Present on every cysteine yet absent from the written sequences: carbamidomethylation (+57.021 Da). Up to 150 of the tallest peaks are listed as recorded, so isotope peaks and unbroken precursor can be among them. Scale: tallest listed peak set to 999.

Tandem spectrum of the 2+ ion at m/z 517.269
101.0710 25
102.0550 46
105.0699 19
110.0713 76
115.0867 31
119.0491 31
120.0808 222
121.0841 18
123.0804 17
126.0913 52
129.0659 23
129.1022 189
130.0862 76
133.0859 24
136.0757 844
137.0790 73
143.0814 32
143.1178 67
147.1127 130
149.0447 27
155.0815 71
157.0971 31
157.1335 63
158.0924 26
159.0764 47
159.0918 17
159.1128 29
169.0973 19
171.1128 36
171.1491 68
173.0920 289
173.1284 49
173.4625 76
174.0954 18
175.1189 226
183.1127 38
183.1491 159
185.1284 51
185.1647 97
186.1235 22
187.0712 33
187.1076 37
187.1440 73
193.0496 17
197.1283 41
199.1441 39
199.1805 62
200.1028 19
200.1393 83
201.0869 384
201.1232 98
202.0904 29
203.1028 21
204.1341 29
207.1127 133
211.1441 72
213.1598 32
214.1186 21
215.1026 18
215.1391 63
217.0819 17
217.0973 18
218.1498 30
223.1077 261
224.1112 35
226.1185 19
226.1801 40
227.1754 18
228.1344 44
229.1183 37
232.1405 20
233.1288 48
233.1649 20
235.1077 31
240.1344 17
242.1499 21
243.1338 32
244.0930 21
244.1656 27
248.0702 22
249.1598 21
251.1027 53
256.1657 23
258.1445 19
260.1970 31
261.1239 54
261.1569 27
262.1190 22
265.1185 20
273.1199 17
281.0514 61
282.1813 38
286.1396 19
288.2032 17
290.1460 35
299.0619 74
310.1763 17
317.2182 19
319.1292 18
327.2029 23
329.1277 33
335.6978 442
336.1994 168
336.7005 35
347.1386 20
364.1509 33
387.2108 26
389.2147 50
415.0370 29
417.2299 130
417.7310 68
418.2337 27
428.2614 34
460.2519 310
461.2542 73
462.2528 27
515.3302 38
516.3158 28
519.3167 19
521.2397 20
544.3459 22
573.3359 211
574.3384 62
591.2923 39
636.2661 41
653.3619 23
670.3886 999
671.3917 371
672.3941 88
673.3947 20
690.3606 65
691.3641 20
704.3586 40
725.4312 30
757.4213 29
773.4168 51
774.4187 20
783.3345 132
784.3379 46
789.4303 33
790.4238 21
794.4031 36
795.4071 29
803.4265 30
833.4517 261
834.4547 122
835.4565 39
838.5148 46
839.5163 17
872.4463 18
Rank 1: AEYPLAVDR, firm, 99%
Modified residues: none | Calculated mass: 1032.5240 Da | Intensity explained: 58% | Cleavages seen: 7 of 8 | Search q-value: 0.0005
Annotation: 670.3886 y6, 136.0757 Imm-Y, 335.6978 y6^2, 201.0869 b2, 671.3917 y6+i, 460.2519 y4, 173.0920 a2, 833.4517 y7, 175.1189 y1, 573.3359 y5, 336.1994 y6^2+i, 183.1491 internal PL-CO, 417.2299 y7^2, 834.4547 y7+i, 672.3941 y6+2i, 461.2542 y4+i, 137.0790 Imm-Y+i, 211.1441 internal PL, 417.7310 y7^2+i, 143.1178 internal AV-CO, 157.1335 internal LA-CO, 574.3384 y5+i, 261.1239 internal YP, 185.1284 internal LA, 389.2147 y3, 233.1288 internal YP-CO, 102.0550 Imm-E, 835.4565 y7+2i, 282.1813 internal PLA, 187.1076 internal VD-CO, 171.1128 internal AV, 290.1460 y2, 336.7005 y6^2+2i, 364.1509 b3, 202.0904 b2+i, 418.2337 y7^2+2i, 158.0924 y1-NH3, 653.3619 y6-NH3, 673.3947 y6+3i, 286.1396 internal AVD, 174.0954 a2+i, 215.1026 internal VD, 273.1199 y2-NH3

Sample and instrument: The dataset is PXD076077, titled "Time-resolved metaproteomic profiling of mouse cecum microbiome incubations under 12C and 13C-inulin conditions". Enzymatic digestion was performed using trypsin. Instrument and fragmentation method: Orbitrap Fusion, HCD.